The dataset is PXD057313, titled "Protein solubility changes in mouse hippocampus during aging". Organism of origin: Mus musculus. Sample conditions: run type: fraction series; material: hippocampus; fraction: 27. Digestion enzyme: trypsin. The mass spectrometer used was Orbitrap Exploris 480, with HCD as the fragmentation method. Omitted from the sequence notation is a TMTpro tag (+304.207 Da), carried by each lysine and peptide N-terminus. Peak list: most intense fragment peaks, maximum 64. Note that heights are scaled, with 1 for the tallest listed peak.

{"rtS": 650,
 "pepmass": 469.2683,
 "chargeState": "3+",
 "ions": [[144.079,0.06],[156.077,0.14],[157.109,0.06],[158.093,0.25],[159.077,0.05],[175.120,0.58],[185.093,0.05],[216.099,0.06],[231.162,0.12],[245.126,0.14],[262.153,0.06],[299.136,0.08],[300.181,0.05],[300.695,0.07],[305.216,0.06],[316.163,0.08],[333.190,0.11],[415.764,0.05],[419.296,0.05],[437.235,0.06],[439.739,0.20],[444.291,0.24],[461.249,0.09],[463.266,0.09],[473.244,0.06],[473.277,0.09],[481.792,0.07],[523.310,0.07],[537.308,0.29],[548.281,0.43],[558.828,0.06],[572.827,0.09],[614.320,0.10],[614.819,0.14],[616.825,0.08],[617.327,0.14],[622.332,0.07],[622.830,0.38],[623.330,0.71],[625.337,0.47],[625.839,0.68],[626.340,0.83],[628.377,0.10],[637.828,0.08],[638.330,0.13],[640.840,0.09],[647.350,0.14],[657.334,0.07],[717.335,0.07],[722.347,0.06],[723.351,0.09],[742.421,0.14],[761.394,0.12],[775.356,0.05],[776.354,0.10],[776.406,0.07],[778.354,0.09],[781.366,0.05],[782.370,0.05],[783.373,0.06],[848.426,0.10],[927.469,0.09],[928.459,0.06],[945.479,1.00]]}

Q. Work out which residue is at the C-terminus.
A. Residue: arginine (R).

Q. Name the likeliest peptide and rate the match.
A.
- RPSNVSQASR (0.99)

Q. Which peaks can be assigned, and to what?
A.
945.479 → y9
175.120 → y1
548.281 → y5
537.308 → b7 2+
158.093 → y1-NH3
647.350 → y6
742.421 → b4-NH3
245.126 → y2-NH3
231.162 → b1 2+
761.394 → y7
333.190 → y3
848.426 → y8
628.377 → b3-NH3
473.277 → b6 2+
461.249 → y4
463.266 → precursor-H2O 3+
927.469 → y9-H2O
572.827 → b8 2+
316.163 → y3-NH3
299.136 → internal PSN
216.099 → internal SQ
928.459 → y9-NH3
262.153 → y2
305.216 → cleaved tag
157.109 → y1-H2O
473.244 → y9 2+
185.093 → internal PS
159.077 → internal AS

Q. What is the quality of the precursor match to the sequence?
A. Error in ppm: +5.2 (calculated m/z 469.2659).